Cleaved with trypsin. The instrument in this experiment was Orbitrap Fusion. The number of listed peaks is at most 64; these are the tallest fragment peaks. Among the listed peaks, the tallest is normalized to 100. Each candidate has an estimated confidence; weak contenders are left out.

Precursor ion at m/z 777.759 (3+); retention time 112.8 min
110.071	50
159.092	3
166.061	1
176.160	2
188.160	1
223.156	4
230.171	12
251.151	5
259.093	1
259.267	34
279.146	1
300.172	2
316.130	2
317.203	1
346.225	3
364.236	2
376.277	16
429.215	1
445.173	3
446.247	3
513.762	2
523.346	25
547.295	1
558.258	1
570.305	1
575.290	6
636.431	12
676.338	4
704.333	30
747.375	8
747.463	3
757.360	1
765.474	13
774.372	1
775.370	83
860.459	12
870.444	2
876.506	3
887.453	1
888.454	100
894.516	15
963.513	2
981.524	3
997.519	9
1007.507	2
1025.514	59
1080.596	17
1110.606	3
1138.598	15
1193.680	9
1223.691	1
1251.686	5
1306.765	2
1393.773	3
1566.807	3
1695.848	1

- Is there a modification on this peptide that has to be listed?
  Yes, the peptide is modified: a TMT 6/10/11-plex tag on the N-terminus and a TMT 6/10/11-plex tag on K15.

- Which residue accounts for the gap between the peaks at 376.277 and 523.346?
  Here the gap is 147.069, a match for phenylalanine (F) with its residue mass of 147.068.

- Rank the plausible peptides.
  [TMT6plex]-SEEEAIHLLWEEIFK[TMT6plex]
Assignment confidence: 99%
Also possible: n/a

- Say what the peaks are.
  110.071	imm. H
159.092	imm. W
223.156	int(IH-CO)
230.171	intact tag
251.151	int(IH)
259.093	int(EE)
300.172	int(LW)
316.130	int(WE)
317.203	b1+
364.236	int(IHL)
376.277	y1+
429.215	int(LWE)
445.173	int(WEE)
446.247	b2+
523.346	y2+
547.295	a3+
558.258	int(LWEE)
575.290	b3+
636.431	y3+
676.338	a4+
704.333	b4+
747.375	a5+
747.463	y4-H2O+
757.360	b5-H2O+
765.474	y4+
775.370	b5+
860.459	a6+
870.444	b6-H2O+
876.506	y5-H2O+
888.454	b6+
894.516	y5+
997.519	a7+
1007.507	b7-H2O+
1025.514	b7+
1080.596	y6+
1110.606	a8+
1138.598	b8+
1193.680	y7+
1223.691	a9+
1251.686	b9+
1306.765	y8+
1566.807	b11+
1695.848	b12+

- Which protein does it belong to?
  Aminopeptidase AmpS (ampS, P39762), residues 161 to 175.

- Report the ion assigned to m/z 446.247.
  The ion b2+ gives the peak at m/z 446.247; it corresponds to the first 2 residues (SE), charge 1+.

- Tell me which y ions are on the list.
  y1, y2, y3, y4, y5, y6, y7 and y8.

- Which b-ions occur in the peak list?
  b1, b2, b3, b4, b5, b6, b7, b8, b9, b11 and b12.